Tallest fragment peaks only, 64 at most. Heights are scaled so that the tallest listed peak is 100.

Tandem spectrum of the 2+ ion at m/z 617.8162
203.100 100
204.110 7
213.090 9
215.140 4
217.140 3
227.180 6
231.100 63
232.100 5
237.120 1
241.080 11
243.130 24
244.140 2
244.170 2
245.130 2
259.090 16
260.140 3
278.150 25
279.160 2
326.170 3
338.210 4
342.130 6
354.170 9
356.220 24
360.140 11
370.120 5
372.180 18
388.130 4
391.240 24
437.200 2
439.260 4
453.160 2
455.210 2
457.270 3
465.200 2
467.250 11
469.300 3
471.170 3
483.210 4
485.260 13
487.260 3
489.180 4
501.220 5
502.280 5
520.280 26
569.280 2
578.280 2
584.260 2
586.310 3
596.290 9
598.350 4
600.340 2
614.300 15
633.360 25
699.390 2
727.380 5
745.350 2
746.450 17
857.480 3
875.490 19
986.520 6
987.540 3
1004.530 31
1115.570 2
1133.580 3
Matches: {"TEEELLEIMK": "99%"}
Mods: none; Elemental formula: C53H91N11O20S; Precursor mass error: +1.3 ppm; Share of listed intensity explained: 72%; Cleavages seen: 8 of 9; Source protein: Liver carboxylesterase 1F (Ces1f, Q64573); Taxon: Rattus norvegicus; Residues whose order the peaks leave open: M9-K10
Fragment matches: a2 = 203.10 | b2-H2O = 213.09 | b2 = 231.10 | internal-EE-H2O = 241.08 | internal-IM = 245.13 | internal-EE = 259.09 | y2 = 278.15 | internal-ELL-H2O = 338.21 | b3-H2O = 342.13 | internal-ELL = 356.22 | b3 = 360.14 | y3 = 391.24 | internal-LLEI = 469.30 | b4-H2O = 471.17 | internal-EELL = 485.26 | internal-LEIM = 487.26 | b4 = 489.18 | internal-EEEL = 501.22 | y4 = 520.28 | b5-H2O = 584.26 | y5 = 633.36 | y6 = 746.45 | y7-H2O = 857.48 | y7 = 875.49 | y8-H2O = 986.52 | y8 = 1004.53 | y9-H2O = 1115.57 | y9 = 1133.58

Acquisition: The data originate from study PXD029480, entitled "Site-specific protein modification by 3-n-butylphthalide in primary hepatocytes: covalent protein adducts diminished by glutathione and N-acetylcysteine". Sample origin: Rattus norvegicus. The protease used was trypsin. Instrument: Q Exactive HF-X.